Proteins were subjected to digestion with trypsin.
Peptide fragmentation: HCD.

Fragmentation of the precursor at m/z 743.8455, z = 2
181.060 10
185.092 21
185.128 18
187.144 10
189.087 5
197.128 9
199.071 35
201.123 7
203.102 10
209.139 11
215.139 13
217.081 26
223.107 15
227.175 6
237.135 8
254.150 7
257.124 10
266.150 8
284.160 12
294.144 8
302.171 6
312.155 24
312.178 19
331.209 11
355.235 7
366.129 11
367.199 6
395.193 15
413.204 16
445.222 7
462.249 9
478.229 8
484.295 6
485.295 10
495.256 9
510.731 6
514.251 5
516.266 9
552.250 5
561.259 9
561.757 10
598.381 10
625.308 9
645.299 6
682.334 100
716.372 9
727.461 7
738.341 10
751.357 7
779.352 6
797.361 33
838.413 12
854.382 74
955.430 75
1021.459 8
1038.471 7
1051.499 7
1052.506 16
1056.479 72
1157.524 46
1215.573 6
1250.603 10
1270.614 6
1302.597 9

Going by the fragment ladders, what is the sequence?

The precursor ion (m/z 743.8455, charge 2+) has a neutral mass of 1485.676 Da.

From a start of water plus a proton (19.018), the y ions read from the C-terminal end:
y? 331.209: +312.191 = maybe R + R
y? 462.249: +131.040 = M
y? 625.308: +163.059 = Y
y? 682.334: +57.026 = G
y? 797.361: +115.027 = maybe D
y? 854.382: +57.021 = G
y? 955.430: +101.048 = T
y? 1056.479: +101.049 = T
y? 1157.524: +101.045 = T
y? 1270.614: +113.090 = L/I
Gap from the last y ion to MH+: 216.07 = a gap consistent with D + T, or E + S

The steps fix <216.07>LTTTG<115.027>GYM<312.191>, where a mass stands for residues that they leave open. Mass does not tell L from I, so L stands for either.

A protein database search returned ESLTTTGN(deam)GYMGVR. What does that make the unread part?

The gap of 216.07 is ES, calculated 216.075.
The gap of 115.027 is N(deam), calculated 115.027.
The gap of 312.191 is GVR, calculated 312.191.
Calculated mass 1485.677 Da; observed 1485.676 Da.

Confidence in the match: 0.99
Peak assignments:
mz,ion
682.334,y6
955.430,y9
854.382,y8
1056.479,y10
1157.524,y11
199.071,b2-H2O
797.361,y7
217.081,b2
312.155,b3-H2O
185.092,TT-H2O internal
413.204,b4-H2O
215.139,LT internal
331.209,y3
187.144,LT-CO internal
203.102,TT internal
625.308,y5
462.249,y4
197.128,LT-H2O internal
445.222,y4-NH3
1038.471,y10-H2O
201.123,SL internal
302.171,a3
1270.614,y12
189.087,a2
514.251,b5-H2O